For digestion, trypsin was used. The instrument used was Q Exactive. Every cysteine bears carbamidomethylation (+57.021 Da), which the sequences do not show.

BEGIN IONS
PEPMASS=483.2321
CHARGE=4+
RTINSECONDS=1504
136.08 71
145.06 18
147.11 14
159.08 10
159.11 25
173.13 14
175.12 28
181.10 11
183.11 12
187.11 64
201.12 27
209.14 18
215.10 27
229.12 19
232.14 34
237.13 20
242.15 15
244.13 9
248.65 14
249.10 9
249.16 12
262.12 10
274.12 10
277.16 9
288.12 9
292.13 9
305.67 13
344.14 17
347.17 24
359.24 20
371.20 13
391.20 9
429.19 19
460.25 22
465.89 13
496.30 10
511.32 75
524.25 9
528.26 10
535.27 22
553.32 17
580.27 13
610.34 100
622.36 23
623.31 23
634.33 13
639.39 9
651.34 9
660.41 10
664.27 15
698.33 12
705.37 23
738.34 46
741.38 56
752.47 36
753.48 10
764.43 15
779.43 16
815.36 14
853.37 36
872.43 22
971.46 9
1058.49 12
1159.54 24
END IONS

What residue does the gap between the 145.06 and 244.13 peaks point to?
A difference of 99.07 is observed; it matches valine (V), residue mass 99.07.

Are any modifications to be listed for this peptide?
No.

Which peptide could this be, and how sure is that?
SGVYQHVTGEMMGGHAIR - 99%

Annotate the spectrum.
* 175.12 = y1 +R
* 359.24 = y3 +AI
* 496.30 = y4 +H
* 248.65 = y4^2
* 553.32 = y5 +G
* 277.16 = y5^2
* 610.34 = y6 +G
* 305.67 = y6^2
* 741.38 = y7 +M
* 371.20 = y7^2
* 1159.54 = y11
* 580.27 = y11^2
* 698.33 = y13^2 +HV
* 465.89 = y13^3
* 145.06 = b2 +SG
* 244.13 = b3 +V
* 872.43 = b8
* 1058.49 = b10 +GE
* 429.19 = internal YQH
* 528.26 = internal VYQH
* 136.08 = imm. Y

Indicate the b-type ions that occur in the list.
b2, b3, b8 and b10.

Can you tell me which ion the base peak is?
The peak at m/z 610.34 is the ion y6, which here means the last 6 residues (GGHAIR), charge 1+.

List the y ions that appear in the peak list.
y1, y3, y4, y5, y6, y7, y11 and y13.

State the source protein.
Cathepsin B (CTSB, P07858), residues 264 to 281.